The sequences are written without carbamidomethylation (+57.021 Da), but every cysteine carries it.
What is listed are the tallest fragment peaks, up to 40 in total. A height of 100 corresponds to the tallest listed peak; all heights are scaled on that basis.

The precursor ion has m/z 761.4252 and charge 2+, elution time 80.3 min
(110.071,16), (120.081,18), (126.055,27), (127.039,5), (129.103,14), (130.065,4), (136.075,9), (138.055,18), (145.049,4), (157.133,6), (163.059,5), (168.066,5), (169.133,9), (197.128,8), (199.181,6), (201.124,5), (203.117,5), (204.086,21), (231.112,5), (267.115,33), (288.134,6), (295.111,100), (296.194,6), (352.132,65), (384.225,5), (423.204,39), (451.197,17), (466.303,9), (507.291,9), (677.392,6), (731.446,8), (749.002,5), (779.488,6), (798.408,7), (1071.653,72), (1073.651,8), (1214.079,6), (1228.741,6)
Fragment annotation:
295.111  b_2
1071.653  y_10
352.132  b_3
423.204  a_4
267.115  a_2
120.081  imm. F
451.197  b_4
129.103  y_1-H2O
507.291  y_4
169.133  internal VP-CO
466.303  internal PVVVA
197.128  internal VP
296.194  internal VPV
288.134  b_3-CH4SO
677.392  y_6
384.225  internal VAVN
231.112  b_2-CH4SO
Proposed peptide: M[Oxidation]FGVPVVVAVNVFK
P(correct): 90%
Mods: oxidation on M1 | Molecular formula: C73H116N16O17S | Calculated mass: 1520.8425 Da | Cleavages seen: 5 of 13 | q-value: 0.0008 | Protein: C-1-tetrahydrofolate synthase, cytoplasmic (Mthfd1, Q922D8) | Species: Mus musculus | Precursor neutral mass: 1520.836 Da

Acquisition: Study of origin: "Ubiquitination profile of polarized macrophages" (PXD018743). Taxonomy: Mus musculus. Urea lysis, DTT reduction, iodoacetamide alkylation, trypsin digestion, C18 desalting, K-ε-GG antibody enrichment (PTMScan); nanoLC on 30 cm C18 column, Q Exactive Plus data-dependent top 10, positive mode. Enzyme used for proteolysis: trypsin. Fragment ions were generated by HCD.